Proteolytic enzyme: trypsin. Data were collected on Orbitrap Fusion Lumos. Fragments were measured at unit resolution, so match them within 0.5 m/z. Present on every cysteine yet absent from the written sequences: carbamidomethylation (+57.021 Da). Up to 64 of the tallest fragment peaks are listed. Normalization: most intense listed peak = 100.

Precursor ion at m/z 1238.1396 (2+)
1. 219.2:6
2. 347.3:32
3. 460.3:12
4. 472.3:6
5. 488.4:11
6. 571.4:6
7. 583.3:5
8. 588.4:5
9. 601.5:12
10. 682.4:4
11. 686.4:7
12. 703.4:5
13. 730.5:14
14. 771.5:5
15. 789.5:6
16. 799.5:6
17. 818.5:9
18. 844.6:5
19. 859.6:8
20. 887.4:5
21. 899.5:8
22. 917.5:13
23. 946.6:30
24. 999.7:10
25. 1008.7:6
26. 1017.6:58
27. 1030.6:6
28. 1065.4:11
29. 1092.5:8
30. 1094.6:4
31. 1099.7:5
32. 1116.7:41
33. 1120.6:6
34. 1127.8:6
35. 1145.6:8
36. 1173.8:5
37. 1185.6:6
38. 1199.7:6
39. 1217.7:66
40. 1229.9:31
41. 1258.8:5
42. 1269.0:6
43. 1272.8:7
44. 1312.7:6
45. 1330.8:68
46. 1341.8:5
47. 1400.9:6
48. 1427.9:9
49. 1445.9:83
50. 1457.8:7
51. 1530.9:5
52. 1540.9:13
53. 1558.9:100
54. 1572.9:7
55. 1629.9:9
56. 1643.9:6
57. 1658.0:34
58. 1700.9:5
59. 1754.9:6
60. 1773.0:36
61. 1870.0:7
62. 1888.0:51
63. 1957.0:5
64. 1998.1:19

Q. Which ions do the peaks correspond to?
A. 488.4 y4; 601.5 y5; 730.5 y6; 859.6 y7; 946.6 y8; 1017.6 y9; 1116.7 y10; 1217.7 y11; 1330.8 y12; 1445.9 y13; 1558.9 y14; 1658.0 y15; 1773.0 y16; 1888.0 y17; 1008.7 y18^2; 1065.4 y19^2; 219.2 b2; 347.3 b3; 460.3 b4; 588.4 b5; 703.4 b6; 818.5 b7; 917.5 b8; 1030.6 b9; 1145.6 b10; 1258.8 b11; 999.7 y9-H2O; 1099.7 y10-NH3; 1199.7 y11-H2O; 1312.7 y12-H2O; 1427.9 y13-H2O; 1540.9 y14-H2O; 1754.9 y16-H2O; 1870.0 y17-H2O; 1998.1 y18-H2O; 571.4 b5-NH3; 686.4 b6-NH3; 899.5 b8-H2O; 1341.8 b12-H2O

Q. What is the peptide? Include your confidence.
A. AFQIQDDVLDLTVASEELGKQR
Reliability: 99%
Other contenders: nothing close

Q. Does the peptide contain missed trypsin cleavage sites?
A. 1, namely after K20.

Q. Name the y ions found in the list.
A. y4, y5, y6, y7, y8, y9, y10, y11, y12, y13, y14, y15, y16, y17, y18 and y19.

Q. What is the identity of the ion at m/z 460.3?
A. The signal at m/z 460.3 corresponds to b4, namely the first 4 residues (AFQI), charge 1+.

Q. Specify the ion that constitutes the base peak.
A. Peak at m/z 1558.9, assigned y14: the last 14 residues (LDLTVASEELGKQR), charge 1+.